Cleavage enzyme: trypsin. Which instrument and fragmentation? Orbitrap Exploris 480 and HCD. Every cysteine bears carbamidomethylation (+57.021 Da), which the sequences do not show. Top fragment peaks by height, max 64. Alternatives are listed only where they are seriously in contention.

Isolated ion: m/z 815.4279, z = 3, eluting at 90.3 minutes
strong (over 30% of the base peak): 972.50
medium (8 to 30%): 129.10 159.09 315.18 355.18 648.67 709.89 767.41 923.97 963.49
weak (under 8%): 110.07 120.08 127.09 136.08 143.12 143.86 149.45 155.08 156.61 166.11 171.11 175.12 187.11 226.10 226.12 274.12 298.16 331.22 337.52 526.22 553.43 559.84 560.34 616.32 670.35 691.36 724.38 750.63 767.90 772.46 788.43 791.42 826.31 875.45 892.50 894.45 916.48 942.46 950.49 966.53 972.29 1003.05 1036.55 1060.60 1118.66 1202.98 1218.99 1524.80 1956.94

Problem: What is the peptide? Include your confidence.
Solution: VSWKPPTDDGGADLLGYIVERR, 99%

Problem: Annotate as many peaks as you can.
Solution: y1 = 175.12; y2 = 331.22; y2^2+ = 166.11; y7 = 892.50; y9 = 1118.66; y9^2+ = 559.84; y13^2+ = 709.89; y14^2+ = 767.41; y16^2+ = 875.45; y17^2+ = 923.97; y18^2+ = 972.50; y19^2+ = 1036.55; y19^3+ = 691.36; b2 = 187.11; y18-18^2+ = 963.49; b3-18 = 355.18; b8-17 = 894.45; internal-LG-28 = 143.12; internal-LG = 171.11; internal-WK = 315.18; internal-PPTDD = 526.22; imm Y = 136.08; imm W = 159.09